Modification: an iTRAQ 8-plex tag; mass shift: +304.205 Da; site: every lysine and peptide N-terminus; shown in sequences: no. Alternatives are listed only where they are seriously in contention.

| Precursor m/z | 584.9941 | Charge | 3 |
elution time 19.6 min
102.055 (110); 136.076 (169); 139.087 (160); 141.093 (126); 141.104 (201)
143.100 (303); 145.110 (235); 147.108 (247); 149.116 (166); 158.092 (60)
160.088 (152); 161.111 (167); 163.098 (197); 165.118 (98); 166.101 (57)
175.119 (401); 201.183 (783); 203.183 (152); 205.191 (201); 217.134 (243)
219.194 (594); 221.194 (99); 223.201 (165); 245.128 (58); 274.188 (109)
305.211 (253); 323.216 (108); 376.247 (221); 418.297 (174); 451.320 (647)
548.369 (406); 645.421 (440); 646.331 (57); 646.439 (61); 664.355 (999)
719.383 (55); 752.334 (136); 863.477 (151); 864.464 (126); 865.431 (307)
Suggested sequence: ASSNPFAEPPK
Posterior probability: 99%
Chemical formula: C65[13C]14H125N19[15N]2O23
Calculated mass: 1751.9668 Da
Share of listed intensity explained: 34%
Source protein: Reticulon (A0A3Q1F6M1)
Position in protein: 373-383
Organism: Acanthochromis polyacanthus
Residues whose order the peaks leave open: S2-N4, P5-E8
Ions assigned: y1 +K = 451.320 | y2 +P = 548.369 | y3 +P = 645.421 | y3^2 = 323.216 | b1 +A = 376.247 | b4 +SSN = 664.355 | immonium E = 102.055 | intact tag = 305.211

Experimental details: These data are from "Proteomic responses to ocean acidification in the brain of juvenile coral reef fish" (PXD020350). The biological source of the sample is Acanthochromis polyacanthus. The sample: material: whole brain; time: juvenile, 5 weeks old; extract: protein, tryptic peptides, SCX fractionated; mixed channels: control and elevated CO2 (short-term, long-term, inter-generational) for sensitive and tolerant parental phenotypes. Proteins were digested with trypsin. The mass spectrometer was Q Exactive HF.